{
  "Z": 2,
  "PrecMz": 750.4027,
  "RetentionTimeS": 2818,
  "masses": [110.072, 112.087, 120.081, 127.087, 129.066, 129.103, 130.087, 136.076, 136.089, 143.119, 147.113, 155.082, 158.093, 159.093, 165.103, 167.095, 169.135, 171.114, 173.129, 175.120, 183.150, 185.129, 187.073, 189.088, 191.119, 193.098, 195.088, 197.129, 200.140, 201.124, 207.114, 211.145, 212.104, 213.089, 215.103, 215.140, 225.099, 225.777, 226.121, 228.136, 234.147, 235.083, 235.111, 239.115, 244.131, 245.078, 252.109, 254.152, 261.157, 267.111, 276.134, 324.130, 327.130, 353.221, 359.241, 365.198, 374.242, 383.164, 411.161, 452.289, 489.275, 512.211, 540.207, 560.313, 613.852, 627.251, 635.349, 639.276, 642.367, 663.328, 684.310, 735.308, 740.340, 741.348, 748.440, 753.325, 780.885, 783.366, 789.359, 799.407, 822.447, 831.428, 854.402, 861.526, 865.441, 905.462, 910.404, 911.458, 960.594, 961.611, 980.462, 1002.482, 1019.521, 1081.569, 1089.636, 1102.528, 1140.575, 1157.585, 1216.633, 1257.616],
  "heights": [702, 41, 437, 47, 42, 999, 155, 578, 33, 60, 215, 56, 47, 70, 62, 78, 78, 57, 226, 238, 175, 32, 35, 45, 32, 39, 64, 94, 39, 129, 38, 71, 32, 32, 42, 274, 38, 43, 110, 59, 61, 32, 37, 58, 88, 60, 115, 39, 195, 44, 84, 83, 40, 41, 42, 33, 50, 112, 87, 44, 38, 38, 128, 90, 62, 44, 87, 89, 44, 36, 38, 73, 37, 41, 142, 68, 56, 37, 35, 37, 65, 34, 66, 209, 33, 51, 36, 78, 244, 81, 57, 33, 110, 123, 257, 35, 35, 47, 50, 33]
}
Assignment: SEGHEVLLFEALR (prob. 0.90)
PTMs: none
Theoretical neutral mass: 1498.7780 Da
Mass error: +8.6 ppm
Intensity explained: 31%
Cleavages seen: 9 of 12
Order taken from the database: S1-E2, F9-E10, A11-L12
Annotated peaks: {"imm(H)": 110.072, "imm(R-17)": 112.087, "imm(F)": 120.081, "y1-17": 158.093, "y1": 175.120, "a2": 189.088, "int. EGH": 324.130, "y3": 359.241, "b4": 411.161, "a5": 512.211, "b5": 540.207, "y10^2+": 613.852, "y5": 635.349, "b6": 639.276, "y11^2+": 642.367, "y6": 748.440, "y7": 861.526, "b8": 865.441, "y8": 960.594, "y9": 1089.636}

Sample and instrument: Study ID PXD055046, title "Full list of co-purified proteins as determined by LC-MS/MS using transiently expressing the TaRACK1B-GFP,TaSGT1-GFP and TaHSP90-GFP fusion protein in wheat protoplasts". The sample was obtained from Triticum aestivum. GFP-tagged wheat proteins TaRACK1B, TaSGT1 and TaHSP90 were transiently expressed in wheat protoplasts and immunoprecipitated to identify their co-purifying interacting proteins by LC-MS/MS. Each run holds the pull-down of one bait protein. Sample conditions: material: protoplasts; genotype: transient expression of TaSGT1-GFP; treatment: bait TaSGT1-GFP; time: 16 h after transfection; extract: immunoprecipitation eluate. Protease used: trypsin. Fragmentation mode: HCD.